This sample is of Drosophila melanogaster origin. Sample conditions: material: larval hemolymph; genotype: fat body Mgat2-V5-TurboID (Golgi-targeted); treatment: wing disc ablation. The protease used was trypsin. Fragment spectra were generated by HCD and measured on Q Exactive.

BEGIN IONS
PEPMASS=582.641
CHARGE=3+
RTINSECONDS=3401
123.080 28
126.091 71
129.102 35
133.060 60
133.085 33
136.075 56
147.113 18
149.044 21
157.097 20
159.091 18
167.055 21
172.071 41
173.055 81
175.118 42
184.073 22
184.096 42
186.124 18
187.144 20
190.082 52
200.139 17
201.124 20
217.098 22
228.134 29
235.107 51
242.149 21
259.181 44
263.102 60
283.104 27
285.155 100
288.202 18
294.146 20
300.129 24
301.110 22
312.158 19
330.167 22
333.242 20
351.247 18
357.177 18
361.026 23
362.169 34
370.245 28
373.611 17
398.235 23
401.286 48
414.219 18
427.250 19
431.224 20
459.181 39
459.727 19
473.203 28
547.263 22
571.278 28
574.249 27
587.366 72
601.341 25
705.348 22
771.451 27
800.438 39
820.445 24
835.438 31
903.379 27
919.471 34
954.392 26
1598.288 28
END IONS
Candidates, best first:
1) FDVETINVLGNIIQGN	90%
Formula: C77H124N20O26; Calculated mass: 1744.8996 Da; Cleavages seen: 6 of 15; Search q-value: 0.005; Measured neutral mass: 1744.901 Da; Specificity: one end was not made by the enzyme; Order not shown by the fragments: F1-D2, E4-I6, N7-I12, I13-Q14
Identified fragments: 133.060 = y1+, 172.071 = y2-H2O+, 173.055 = y2-NH3+, 190.082 = y2+, 235.107 = a2+, 263.102 = b2+, 285.155 = int(LGN), 300.129 = y3-H2O+, 301.110 = y3-NH3+, 330.167 = int(VET), 362.169 = b3+, 398.235 = int(LGNI), 431.224 = y4+, 473.203 = b4-H2O+, 574.249 = b5-H2O+, 705.348 = b6+